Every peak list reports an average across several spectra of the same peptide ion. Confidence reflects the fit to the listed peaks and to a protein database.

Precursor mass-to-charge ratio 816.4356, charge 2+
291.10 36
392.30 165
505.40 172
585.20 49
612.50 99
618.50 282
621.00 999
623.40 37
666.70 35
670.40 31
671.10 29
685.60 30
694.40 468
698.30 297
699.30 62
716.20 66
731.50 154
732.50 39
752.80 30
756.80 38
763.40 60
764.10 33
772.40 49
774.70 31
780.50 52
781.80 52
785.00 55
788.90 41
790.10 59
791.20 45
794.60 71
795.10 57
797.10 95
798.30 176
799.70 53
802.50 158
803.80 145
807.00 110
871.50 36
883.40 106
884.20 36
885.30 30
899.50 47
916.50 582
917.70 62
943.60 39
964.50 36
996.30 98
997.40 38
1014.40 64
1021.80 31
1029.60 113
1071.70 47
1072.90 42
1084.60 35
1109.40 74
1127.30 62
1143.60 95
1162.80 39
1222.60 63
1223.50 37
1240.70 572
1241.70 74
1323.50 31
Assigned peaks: y3 = 291.10, y4 = 392.30, y5 = 505.40, y6 = 618.50, y7 = 731.50, y8 = 802.50, y9 = 916.50, y10 = 1029.60, y11 = 1143.60, y12 = 1240.70, y12(2+) = 621.00, y13(2+) = 694.40, b6 = 716.20, b9 = 1014.40, y9-NH3 = 899.50, b5-H2O = 585.20, b6-H2O = 698.30, b8-H2O = 883.40, b9-H2O = 996.30, y7 M+1 = 732.50, y12 M+1 = 1241.70
Putative peptide: EDFPNINAIIITGSK
Assignment confidence: 0.99
Next best: none in contention
Formula: C73H118N18O24; Cleavages seen: 11 of 14; Taxon: Schizosaccharomyces pombe

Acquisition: The analysed material came from Schizosaccharomyces pombe. Peptide fragmentation: CID. Expect fragment mass errors of up to 0.5 m/z.